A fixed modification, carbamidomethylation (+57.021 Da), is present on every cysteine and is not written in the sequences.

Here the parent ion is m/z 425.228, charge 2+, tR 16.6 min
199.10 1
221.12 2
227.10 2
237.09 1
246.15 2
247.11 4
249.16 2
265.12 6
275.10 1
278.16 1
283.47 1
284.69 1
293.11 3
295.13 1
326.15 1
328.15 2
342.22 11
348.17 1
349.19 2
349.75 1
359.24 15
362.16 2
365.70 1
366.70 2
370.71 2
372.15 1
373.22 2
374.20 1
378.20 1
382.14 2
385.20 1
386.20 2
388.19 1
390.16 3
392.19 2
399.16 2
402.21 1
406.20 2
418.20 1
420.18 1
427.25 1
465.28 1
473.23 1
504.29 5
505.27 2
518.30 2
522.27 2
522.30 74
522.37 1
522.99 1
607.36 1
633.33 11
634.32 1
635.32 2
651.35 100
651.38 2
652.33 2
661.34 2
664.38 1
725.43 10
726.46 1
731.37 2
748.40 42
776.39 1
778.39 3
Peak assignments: 246.15 (y2) | 359.24 (y3) | 522.30 (y4) | 651.35 (y5) | 748.40 (y6) | 328.15 (b3) | 342.22 (y3-NH3) | 505.27 (y4-NH3) | 633.33 (y5-H2O) | 634.32 (y5-NH3) | 731.37 (y6-NH3) | 365.70 (y6-H2O++) | 227.10 (internal PE) | 388.19 (internal EYL-H2O) | 406.20 (internal EYL)
Possible peptides:
1. TPEYLAR (99%)
Chemical formula: C38H60N10O12
From protein: Glutathione S-transferase family protein (BruAb1_1487, Q57C19)
Position in protein: 41-47
Taxon: Brucella abortus
Measured neutral mass: 848.441 Da

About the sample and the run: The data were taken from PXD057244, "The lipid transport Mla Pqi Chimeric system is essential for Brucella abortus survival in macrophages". This sample is of Brucella abortus origin. The sample: material: cell lysate; extract: Strep-tag affinity pull-down of MpcA (MagStrep XT beads). The digesting enzyme was trypsin. Tandem mass spectra were obtained on timsTOF Pro.